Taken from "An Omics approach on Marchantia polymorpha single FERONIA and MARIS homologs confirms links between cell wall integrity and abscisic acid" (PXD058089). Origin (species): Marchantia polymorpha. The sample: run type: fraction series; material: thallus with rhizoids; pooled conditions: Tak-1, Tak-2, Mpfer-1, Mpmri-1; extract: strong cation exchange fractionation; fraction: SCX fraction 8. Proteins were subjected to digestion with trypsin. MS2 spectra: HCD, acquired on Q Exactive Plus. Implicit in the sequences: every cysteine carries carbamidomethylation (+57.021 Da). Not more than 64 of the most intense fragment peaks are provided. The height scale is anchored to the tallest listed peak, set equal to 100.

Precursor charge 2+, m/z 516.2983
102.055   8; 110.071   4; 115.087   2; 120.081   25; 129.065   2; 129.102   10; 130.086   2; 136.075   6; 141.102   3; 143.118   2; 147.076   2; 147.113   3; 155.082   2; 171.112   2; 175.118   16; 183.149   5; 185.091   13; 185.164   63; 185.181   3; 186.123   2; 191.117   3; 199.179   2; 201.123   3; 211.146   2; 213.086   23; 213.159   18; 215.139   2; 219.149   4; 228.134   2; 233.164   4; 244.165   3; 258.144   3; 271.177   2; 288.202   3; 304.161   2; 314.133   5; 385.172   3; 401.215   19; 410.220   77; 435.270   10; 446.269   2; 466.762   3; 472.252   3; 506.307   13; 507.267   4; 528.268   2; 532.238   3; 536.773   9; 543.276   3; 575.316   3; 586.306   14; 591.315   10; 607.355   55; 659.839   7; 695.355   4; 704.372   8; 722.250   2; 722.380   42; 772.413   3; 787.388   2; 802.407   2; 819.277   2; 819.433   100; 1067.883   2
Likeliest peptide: VLPDTAFIR - very high, 99%
Mods: none; Elemental formula: C48H78N12O13; Matched intensity: 76%; Cleavages seen: 8 of 8; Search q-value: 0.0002; Measured neutral mass: 1030.582 Da
Peak assignments: {"imm F": 120.081, "y(1)": 175.118, "int(PD-CO)": 185.091, "a(2)": 185.164, "int(PD)": 213.086, "b(2)": 213.159, "y(2)-NH3": 271.177, "y(2)": 288.202, "int(PDT)": 314.133, "int(PDTA)": 385.172, "y(7)-H2O++": 401.215, "y(7)++": 410.220, "y(3)": 435.270, "y(8)++": 466.762, "y(4)": 506.307, "int(PDTAF)": 532.238, "y(5)": 607.355, "y(6)-H2O": 704.372, "y(6)": 722.380, "y(7)-NH3": 802.407, "y(7)": 819.433}
Apparently also in the isolation window: GKEDLEAFVERPDEASIR [z=4] - b(2) 186.123, y(4) 446.269, b(5) 543.276, y(5) 575.316, y(7) 787.388